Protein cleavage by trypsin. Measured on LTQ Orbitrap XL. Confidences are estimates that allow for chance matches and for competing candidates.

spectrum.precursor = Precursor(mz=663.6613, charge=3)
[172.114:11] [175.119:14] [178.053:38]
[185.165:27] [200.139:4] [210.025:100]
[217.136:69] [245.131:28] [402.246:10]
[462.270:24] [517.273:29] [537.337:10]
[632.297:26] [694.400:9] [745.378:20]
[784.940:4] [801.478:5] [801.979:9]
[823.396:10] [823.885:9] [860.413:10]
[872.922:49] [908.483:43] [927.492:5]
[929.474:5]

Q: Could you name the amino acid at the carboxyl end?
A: R (arginine).

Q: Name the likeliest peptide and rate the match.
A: MLVMRPAQMADLN[Deamidated]DVQR [99%]

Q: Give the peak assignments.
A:
175.119,y1 +R
402.246,y3 +VQ
517.273,y4 +D
632.297,y5 +N[Deamidated]
745.378,y6 +L
860.413,y7 +D
823.396,y14^2
872.922,y15^2 +V
929.474,y16^2 +L
245.131,b2 +ML
927.492,b8
217.136,a2

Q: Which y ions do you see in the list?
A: y1, y3, y4, y5, y6, y7, y14, y15 and y16.